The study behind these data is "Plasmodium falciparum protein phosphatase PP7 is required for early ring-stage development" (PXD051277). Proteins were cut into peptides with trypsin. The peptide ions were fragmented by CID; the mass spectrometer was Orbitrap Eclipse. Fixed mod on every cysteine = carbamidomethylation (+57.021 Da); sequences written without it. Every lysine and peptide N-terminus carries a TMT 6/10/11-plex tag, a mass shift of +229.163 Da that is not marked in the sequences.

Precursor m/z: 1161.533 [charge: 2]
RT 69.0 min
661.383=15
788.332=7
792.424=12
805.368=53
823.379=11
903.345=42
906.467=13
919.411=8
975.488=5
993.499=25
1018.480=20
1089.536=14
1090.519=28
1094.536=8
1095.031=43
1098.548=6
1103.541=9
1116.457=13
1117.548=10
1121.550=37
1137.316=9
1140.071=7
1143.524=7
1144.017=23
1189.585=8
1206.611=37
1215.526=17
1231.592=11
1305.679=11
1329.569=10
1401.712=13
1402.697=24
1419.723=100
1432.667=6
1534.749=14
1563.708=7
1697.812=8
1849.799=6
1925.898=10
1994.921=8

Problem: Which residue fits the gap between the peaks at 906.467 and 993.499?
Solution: The step is 87.032; serine (S) has residue mass 87.032 and matches it.

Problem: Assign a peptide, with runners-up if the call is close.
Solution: S[Phospho]NNYDNVVNSNMGNNK
ID confidence: 99%

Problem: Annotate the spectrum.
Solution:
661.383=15 y4
788.332=7 unassigned
792.424=12 y5
805.368=53 b5-H3PO4
823.379=11 unassigned
903.345=42 b5
906.467=13 y6
919.411=8 b6-H3PO4
975.488=5 y7-H2O
993.499=25 y7
1018.480=20 b7-H3PO4
1089.536=14 y8-H2O
1090.519=28 y8-NH3
1094.536=8 unassigned
1095.031=43 unassigned
1098.548=6 unassigned
1103.541=9 unassigned
1116.457=13 b7
1117.548=10 b8-H3PO4
1121.550=37 unassigned
1137.316=9 unassigned
1140.071=7 unassigned
1143.524=7 unassigned
1144.017=23 unassigned
1189.585=8 y9-NH3
1206.611=37 y9
1215.526=17 b8
1231.592=11 b9-H3PO4
1305.679=11 y10
1329.569=10 b9
1401.712=13 y11-H2O
1402.697=24 y11-NH3
1419.723=100 y11
1432.667=6 b11-H3PO4
1534.749=14 y12
1563.708=7 b12-H3PO4
1697.812=8 y13
1849.799=6 unassigned
1925.898=10 y15
1994.921=8 unassigned

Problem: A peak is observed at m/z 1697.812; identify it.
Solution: Ion y13 is the peak at m/z 1697.812: the last 13 residues (YDNVVNSNMGNNK), charge 1+.

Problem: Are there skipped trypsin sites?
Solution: The peptide contains none.

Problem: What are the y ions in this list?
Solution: y4, y5, y6, y7, y9, y10, y11, y12, y13 and y15.

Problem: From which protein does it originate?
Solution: Transporter, putative (PF3D7_0305300, O97238), residues 170 to 185.